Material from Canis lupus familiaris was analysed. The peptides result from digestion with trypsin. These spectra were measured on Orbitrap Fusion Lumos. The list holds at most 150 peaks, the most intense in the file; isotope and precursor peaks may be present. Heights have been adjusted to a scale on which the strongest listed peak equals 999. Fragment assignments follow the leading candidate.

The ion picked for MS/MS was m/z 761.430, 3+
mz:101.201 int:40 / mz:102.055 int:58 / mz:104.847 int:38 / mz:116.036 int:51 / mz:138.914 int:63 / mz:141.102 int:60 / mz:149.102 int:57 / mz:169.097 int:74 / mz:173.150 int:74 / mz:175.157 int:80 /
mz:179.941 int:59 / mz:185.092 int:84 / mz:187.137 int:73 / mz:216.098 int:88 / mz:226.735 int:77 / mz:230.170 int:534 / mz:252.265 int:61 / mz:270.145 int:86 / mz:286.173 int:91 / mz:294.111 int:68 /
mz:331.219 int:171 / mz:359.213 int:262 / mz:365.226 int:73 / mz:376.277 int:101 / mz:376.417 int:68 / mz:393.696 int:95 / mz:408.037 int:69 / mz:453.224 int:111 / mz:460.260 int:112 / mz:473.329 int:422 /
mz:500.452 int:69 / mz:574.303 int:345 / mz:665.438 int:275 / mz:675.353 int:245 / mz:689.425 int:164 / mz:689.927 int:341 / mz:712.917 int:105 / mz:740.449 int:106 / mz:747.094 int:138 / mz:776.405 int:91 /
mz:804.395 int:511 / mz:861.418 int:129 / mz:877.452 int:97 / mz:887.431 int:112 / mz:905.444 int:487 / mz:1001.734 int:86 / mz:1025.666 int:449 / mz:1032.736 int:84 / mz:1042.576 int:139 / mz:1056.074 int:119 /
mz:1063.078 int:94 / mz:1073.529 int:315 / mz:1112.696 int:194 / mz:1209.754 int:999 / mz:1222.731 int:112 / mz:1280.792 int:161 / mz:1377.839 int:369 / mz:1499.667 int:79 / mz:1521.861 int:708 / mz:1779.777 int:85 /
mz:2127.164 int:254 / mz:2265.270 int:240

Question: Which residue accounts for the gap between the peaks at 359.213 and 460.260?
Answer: A gap of 101.047 fits threonine (T), residue mass 101.048.

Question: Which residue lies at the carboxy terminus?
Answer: Lysine, i.e. K.

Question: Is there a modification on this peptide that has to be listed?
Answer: Yes (a TMT 6/10/11-plex tag on the N-terminus and a TMT 6/10/11-plex tag on K17).

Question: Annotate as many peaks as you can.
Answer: y_1 = 376.277, y_2 = 473.329, y_7 = 1025.666, y_8 = 1112.696, y_9 = 1209.754, y_10 = 1280.792, y_11 = 1377.839, y_11²⁺ = 689.425, b_1 = 359.213, b_2 = 460.260, b_3 = 574.303, b_4 = 675.353, b_5 = 804.395, b_6 = 905.444, b_8 = 1073.529, b_6-H2O = 887.431, a_1 = 331.219, a_6 = 877.452, int PA-CO = 141.102, int PA = 169.097, int PS = 185.092, int TN = 216.098, int TPA = 270.145, imm. E = 102.055, tag ion = 230.170

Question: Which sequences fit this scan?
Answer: (tmt)-ETNTETPAPSPTVVRPK(tmt) (99%)